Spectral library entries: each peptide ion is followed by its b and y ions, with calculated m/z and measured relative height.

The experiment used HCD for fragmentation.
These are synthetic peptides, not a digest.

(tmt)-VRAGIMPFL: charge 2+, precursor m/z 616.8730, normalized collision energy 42
477.791 (100) <b(7)²⁺>
429.265 (96) <b(6)²⁺>
726.482 (79) <b(5)>
857.523 (70) <b(6)>
279.170 (68) <y(2)>
307.203 (48) <b(4)²⁺>
363.745 (43) <b(5)²⁺>
376.223 (36) <y(3)>
613.398 (29) <b(4)>
329.239 (15) <b(1)>
132.102 (12) <y(1)>
485.340 (11) <b(2)>
551.326 (11) <b(8)²⁺>
507.264 (9) <y(4)>

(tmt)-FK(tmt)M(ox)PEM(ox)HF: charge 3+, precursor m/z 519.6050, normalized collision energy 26
627.835 (100) <b(6)²⁺>
554.317 (80) <b(5)²⁺>
303.145 (38) <y(2)>
696.364 (31) <b(7)²⁺>
441.270 (26) <b(3)²⁺>
450.181 (14) <y(3)>
166.086 (12) <y(1)>
676.276 (5) <y(5)>
367.752 (4) <b(2)²⁺>

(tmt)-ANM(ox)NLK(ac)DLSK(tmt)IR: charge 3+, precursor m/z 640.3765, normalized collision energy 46
423.292 (100) <y(5)²⁺>
175.119 (94) <y(1)>
415.250 (77) <b(2)>
301.207 (68) <b(1)>
845.577 (24) <y(5)>
960.604 (21) <y(6)>
288.203 (17) <y(2)>
732.493 (14) <y(4)>
1130.709 (14) <y(7)>
676.329 (11) <b(4)>
562.286 (9) <b(3)>
679.422 (8) <y(9)²⁺>
366.750 (7) <y(4)²⁺>
323.234 (6) <y(3)²⁺>
480.806 (6) <y(6)²⁺>
622.400 (6) <y(8)²⁺>
565.858 (5) <y(7)²⁺>
1243.794 (5) <y(8)>
645.461 (4) <y(3)>

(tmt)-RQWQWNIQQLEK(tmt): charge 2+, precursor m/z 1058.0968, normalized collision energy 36
505.318 (100) <y(2)>
376.276 (91) <y(1)>
874.520 (25) <y(5)>
618.402 (24) <y(3)>
749.399 (20) <b(9)²⁺>
746.461 (19) <y(4)>
386.271 (18) <b(1)>
1101.646 (18) <y(7)>
1128.590 (18) <b(6)>
1739.918 (18) <b(11)>
1287.726 (17) <y(8)>
621.341 (14) <b(7)²⁺>
828.468 (14) <b(4)>
1241.674 (14) <b(7)>
1369.733 (14) <b(8)>
870.463 (12) <b(11)²⁺>
987.604 (12) <y(6)>
685.370 (10) <b(8)²⁺>
700.409 (7) <b(3)>
1014.547 (7) <b(5)>
1610.875 (7) <b(10)>
1497.791 (6) <b(9)>
514.330 (5) <b(2)>
805.941 (5) <b(10)²⁺>
564.799 (4) <b(6)²⁺>

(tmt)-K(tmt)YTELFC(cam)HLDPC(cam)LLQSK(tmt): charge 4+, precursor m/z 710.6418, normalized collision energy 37
547.337 (100) <b(5)²⁺>
620.871 (97) <b(6)²⁺>
700.886 (94) <b(7)²⁺>
463.308 (83) <y(2)>
589.316 (81) <b(10)³⁺>
591.366 (78) <y(3)>
490.794 (77) <b(4)²⁺>
704.450 (56) <y(4)>
376.276 (47) <y(1)>
883.471 (34) <b(10)²⁺>
1074.618 (24) <y(7)>
769.416 (21) <b(8)²⁺>
980.582 (20) <b(4)>
817.534 (19) <y(5)>
1093.666 (19) <b(5)>
1240.734 (19) <b(6)>
1400.765 (11) <b(7)>
513.279 (10) <b(8)³⁺>
587.428 (9) <b(1)>
977.565 (9) <y(6)>
426.273 (8) <b(3)²⁺>
294.218 (5) <b(1)²⁺>
550.974 (5) <b(9)³⁺>
1189.645 (5) <y(8)>
750.491 (4) <b(2)>
825.958 (4) <b(9)²⁺>
375.749 (3) <b(2)²⁺>
675.011 (3) <b(12)³⁺>
851.539 (3) <b(3)>
232.158 (2) <y(2)²⁺>
537.813 (2) <y(7)²⁺>
621.667 (2) <b(11)³⁺>
1537.824 (2) <b(8)>

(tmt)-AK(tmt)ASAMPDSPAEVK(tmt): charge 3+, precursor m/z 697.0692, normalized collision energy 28
509.810 (100) <b(6)²⁺>
615.849 (89) <b(8)²⁺>
659.365 (56) <b(9)²⁺>
444.289 (33) <b(5)²⁺>
772.477 (33) <y(5)>
376.276 (22) <y(1)>
386.742 (22) <y(5)²⁺>
475.344 (22) <y(2)>
536.298 (22) <y(8)²⁺>
859.509 (22) <y(6)>
1071.588 (22) <y(8)>
604.387 (11) <y(3)>
675.424 (11) <y(4)>
807.932 (11) <b(12)²⁺>
1018.612 (11) <b(6)>

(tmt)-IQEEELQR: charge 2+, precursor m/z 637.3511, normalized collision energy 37
175.119 (100) <y(1)>
858.441 (58) <b(5)>
343.254 (53) <b(1)>
416.262 (42) <y(3)>
729.398 (32) <b(4)>
600.355 (30) <b(3)>
471.313 (26) <b(2)>
545.304 (24) <y(4)>
931.448 (24) <y(7)>
971.525 (20) <b(6)>
674.347 (18) <y(5)>
1099.583 (15) <b(7)>
303.178 (10) <y(2)>
803.389 (9) <y(6)>

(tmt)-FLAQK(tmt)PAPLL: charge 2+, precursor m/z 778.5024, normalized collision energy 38
607.887 (100) <b(7)²⁺>
523.842 (76) <b(5)²⁺>
377.239 (38) <b(1)>
712.955 (31) <b(9)²⁺>
490.323 (26) <b(2)>
342.239 (25) <y(3)>
689.418 (24) <b(4)>
561.360 (20) <b(3)>
510.329 (14) <y(5)>
572.368 (12) <b(6)²⁺>
867.586 (10) <y(6)>
1046.676 (10) <b(5)>
1066.682 (8) <y(8)>
1179.766 (7) <y(9)>
1214.766 (6) <b(7)>
995.645 (5) <y(7)>
245.186 (4) <y(2)>
656.413 (4) <b(8)²⁺>
413.276 (2) <y(4)>

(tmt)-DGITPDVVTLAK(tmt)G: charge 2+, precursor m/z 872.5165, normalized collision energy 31
616.350 (100) <b(4)>
515.303 (76) <b(3)>
1128.683 (69) <y(9)>
835.000 (67) <b(12)²⁺>
828.430 (51) <b(6)>
345.197 (41) <b(1)>
504.334 (36) <y(3)>
916.603 (35) <y(7)>
433.297 (33) <y(2)>
718.466 (33) <y(5)>
1229.730 (30) <y(10)>
402.219 (23) <b(2)>
817.534 (21) <y(6)>
927.498 (17) <b(7)>
1026.567 (15) <b(8)>
1399.836 (12) <y(12)>
617.418 (11) <y(4)>
1240.699 (9) <b(10)>
1127.615 (8) <b(9)>
1311.736 (8) <b(11)>
1031.630 (4) <y(8)>
1342.814 (3) <y(11)>
564.845 (1) <y(9)²⁺>

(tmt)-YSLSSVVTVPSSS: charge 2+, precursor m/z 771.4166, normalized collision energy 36
377.167 (100) <y(4)>
866.482 (69) <b(6)>
767.414 (64) <b(5)>
965.551 (49) <b(7)>
1066.598 (33) <b(8)>
680.382 (22) <b(4)>
593.350 (16) <b(3)>
280.114 (12) <y(3)>
393.234 (10) <b(1)>
480.266 (10) <b(2)>
193.082 (8) <y(2)>
1165.667 (5) <b(9)>
476.235 (4) <y(5)>

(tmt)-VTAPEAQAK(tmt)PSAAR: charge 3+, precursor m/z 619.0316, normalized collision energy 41
677.886 (100) <y(11)²⁺>
501.323 (72) <b(3)>
175.119 (63) <y(1)>
329.239 (62) <b(1)>
430.286 (60) <b(2)>
727.419 (47) <b(5)>
564.838 (40) <y(9)²⁺>
763.928 (36) <y(13)²⁺>
1354.764 (36) <y(11)>
713.404 (23) <y(12)²⁺>
798.456 (20) <b(6)>
929.573 (20) <y(7)>
840.988 (15) <b(13)²⁺>
926.514 (15) <b(7)>
1128.669 (14) <y(9)>
858.536 (12) <y(6)>
1057.632 (12) <y(8)>
997.552 (11) <b(8)>
465.290 (8) <y(7)²⁺>
529.319 (8) <y(8)²⁺>
629.359 (8) <y(10)²⁺>
1257.711 (8) <y(10)>
1526.849 (8) <y(13)>
246.156 (6) <y(2)>
317.193 (6) <y(3)>
429.772 (6) <y(6)²⁺>
769.951 (6) <b(11)²⁺>
1425.801 (6) <y(12)>
404.225 (5) <y(4)>
805.469 (4) <b(12)²⁺>
598.376 (2) <b(4)>

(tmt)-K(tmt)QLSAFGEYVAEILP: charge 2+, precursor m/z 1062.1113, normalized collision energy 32
891.496 (100) <b(12)²⁺>
826.974 (40) <b(11)²⁺>
791.456 (39) <b(10)²⁺>
741.922 (34) <b(9)²⁺>
948.038 (19) <b(13)²⁺>
660.390 (17) <b(8)²⁺>
1004.580 (4) <b(14)²⁺>
116.071 (2) <y(1)>
229.155 (2) <y(2)>
595.869 (2) <b(7)²⁺>
986.640 (2) <b(5)>
1133.708 (2) <b(6)>
1319.772 (2) <b(8)>
587.428 (1) <b(1)>
828.571 (1) <b(3)>
1482.836 (1) <b(9)>
1581.904 (1) <b(10)>

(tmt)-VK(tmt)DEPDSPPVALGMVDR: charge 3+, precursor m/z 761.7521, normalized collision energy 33
761.930 (100) <b(10)²⁺>
571.827 (86) <b(6)²⁺>
401.265 (65) <b(3)²⁺>
465.787 (37) <b(4)²⁺>
957.519 (33) <y(9)>
1141.603 (33) <y(11)>
615.343 (31) <b(7)²⁺>
175.119 (27) <y(1)>
527.789 (27) <y(10)²⁺>
1054.571 (26) <y(10)>
797.448 (16) <b(11)²⁺>
663.869 (15) <b(8)²⁺>
1353.683 (13) <y(13)>
1229.678 (9) <b(7)>
1482.726 (9) <y(14)>
577.276 (8) <y(5)>
690.360 (7) <y(6)>
882.501 (7) <b(13)²⁺>
801.523 (6) <b(3)>
860.466 (6) <y(8)>
712.395 (5) <b(9)²⁺>
853.990 (5) <b(12)²⁺>
930.566 (5) <b(4)>
978.009 (5) <y(16)²⁺>
329.239 (4) <b(1)>
479.263 (4) <y(9)²⁺>
514.313 (4) <b(5)²⁺>
1256.630 (3) <y(12)>
343.752 (2) <b(2)²⁺>
677.345 (2) <y(13)²⁺>
948.021 (2) <b(14)²⁺>
997.555 (2) <b(15)²⁺>

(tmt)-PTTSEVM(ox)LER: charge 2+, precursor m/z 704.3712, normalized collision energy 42
175.119 (100) <y(1)>
745.393 (81) <b(5)>
844.461 (36) <b(6)>
616.350 (18) <b(4)>
428.271 (17) <b(2)>
529.318 (14) <b(3)>
417.246 (12) <y(3)>
304.162 (7) <y(2)>
663.349 (7) <y(5)>
991.497 (3) <b(7)>